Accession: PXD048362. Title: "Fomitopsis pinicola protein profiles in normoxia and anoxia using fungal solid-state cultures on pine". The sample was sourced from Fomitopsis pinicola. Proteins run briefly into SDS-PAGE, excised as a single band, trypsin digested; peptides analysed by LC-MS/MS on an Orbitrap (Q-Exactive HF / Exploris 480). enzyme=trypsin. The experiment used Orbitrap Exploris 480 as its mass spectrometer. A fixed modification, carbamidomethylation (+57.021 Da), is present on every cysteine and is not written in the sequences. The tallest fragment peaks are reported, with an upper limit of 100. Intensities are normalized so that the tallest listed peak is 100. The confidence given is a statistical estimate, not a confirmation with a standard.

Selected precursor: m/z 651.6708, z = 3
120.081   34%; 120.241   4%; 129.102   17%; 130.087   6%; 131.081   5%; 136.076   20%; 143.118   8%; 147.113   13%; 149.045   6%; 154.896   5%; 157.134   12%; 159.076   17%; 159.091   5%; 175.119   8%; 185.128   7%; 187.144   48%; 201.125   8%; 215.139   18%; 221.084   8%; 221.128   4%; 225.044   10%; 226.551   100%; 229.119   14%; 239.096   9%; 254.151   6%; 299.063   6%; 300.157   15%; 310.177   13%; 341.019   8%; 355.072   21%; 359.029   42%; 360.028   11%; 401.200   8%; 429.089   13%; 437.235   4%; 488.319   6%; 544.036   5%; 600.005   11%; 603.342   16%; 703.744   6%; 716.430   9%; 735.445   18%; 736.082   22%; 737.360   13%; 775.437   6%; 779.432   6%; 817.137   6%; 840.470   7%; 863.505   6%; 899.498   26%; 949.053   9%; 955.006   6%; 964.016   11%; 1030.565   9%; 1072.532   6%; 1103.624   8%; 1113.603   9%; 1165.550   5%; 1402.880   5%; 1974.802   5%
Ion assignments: {"y1 +R": 175.119, "y4 +LTV": 488.319, "y5 +D": 603.342, "y6 +L": 716.430, "y7 +F": 863.505, "b2 +SA": 159.076, "b4 +LE": 401.200, "b3-H2O": 254.151, "a2": 131.081, "imm(F)": 120.081}
Peptide candidates:
1) SALEVKDDMTFLDLTVR 90%
PTMs: none
Formula: C85H141N21O29S
Calculated monoisotopic mass: 1951.9925 Da
Cleavages seen: 7 of 16